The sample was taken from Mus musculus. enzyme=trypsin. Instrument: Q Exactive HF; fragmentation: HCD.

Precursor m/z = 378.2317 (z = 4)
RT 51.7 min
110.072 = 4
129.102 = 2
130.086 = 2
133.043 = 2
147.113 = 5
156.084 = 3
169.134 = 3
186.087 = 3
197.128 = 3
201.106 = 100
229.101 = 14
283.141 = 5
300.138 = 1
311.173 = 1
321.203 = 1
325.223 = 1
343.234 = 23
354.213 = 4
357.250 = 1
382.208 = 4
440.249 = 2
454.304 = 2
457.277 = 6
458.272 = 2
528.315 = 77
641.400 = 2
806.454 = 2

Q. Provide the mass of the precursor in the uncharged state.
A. Using (m/z − 1.00728) × 4, the mass is 1508.898 Da.

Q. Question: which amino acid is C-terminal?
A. Lysine, i.e. K.

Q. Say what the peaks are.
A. 147.113 = y1, 357.250 = y3, 454.304 = y4, 528.315 = y9^2, 186.087 = b2, 806.454 = b7, 129.102 = y1-H2O, 130.086 = y1-NH3, 110.072 = imm(H)

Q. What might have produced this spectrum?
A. NARLTHLHLPPLK
Confidence in the match: 99%

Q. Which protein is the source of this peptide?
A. Voltage-dependent calcium channel beta subunit-associated regulatory protein (Cbarp, Q66L44), residues 161 to 173.